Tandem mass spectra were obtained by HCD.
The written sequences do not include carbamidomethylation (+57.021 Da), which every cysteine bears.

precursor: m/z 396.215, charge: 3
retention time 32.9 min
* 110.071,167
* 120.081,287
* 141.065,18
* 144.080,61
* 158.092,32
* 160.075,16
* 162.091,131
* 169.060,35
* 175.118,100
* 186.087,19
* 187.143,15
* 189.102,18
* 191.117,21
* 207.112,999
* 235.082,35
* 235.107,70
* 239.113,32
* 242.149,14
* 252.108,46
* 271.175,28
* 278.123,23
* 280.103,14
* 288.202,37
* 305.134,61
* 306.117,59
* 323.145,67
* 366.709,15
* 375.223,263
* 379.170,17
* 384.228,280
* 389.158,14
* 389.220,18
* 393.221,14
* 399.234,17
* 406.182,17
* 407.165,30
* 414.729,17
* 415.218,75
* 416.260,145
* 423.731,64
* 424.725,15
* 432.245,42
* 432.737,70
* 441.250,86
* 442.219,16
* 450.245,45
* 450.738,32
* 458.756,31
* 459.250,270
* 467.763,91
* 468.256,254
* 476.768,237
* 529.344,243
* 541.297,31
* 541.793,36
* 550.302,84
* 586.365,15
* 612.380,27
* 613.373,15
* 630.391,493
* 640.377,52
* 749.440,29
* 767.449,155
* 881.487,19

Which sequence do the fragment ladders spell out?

Precursor (3+) at m/z 396.215: neutral mass 1185.623 Da.

y ions, from the C-terminus, starting at water plus a proton (19.018):
y1 175.118: +156.100 = R
y2 288.202: +113.084 = L/I
y3 416.260: +128.058 = Q
y4 529.344: +113.084 = L/I
y5 630.391: +101.047 = T
y6 767.449: +137.058 = H
y7 881.487: +114.038 = N
Delta (MH+ - last y): 305.14 = a gap (residues unknown)

These steps get as far as <305.14>NHTLQLR, leaving the gaps open. Each L may be isoleucine.

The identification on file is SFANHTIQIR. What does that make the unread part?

SFA accounts for the 305.14 gap (calc. 305.138).
Its calculated mass is 1185.625 Da, and the precursor gives 1185.623.

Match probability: 0.99
Interpreted peaks:
110.07 imm. H
120.08 imm. F
158.09 y1-NH3+
175.12 y1+
186.09 internal AN
207.11 a2+
235.11 b2+
239.11 internal HT
242.15 internal IQ
252.11 internal NH
271.18 y2-NH3+
288.20 y2+
323.15 internal ANH
375.22 y6-H2O++
384.23 y6++
399.23 y3-NH3+
416.26 y3+
432.25 y7-H2O++
432.74 y7-NH3++
441.25 y7++
467.76 y8-H2O++
468.26 y8-NH3++
476.77 y8++
529.34 y4+
541.30 y9-H2O++
541.79 y9-NH3++
550.30 y9++
612.38 y5-H2O+
630.39 y5+
749.44 y6-H2O+
767.45 y6+
881.49 y7+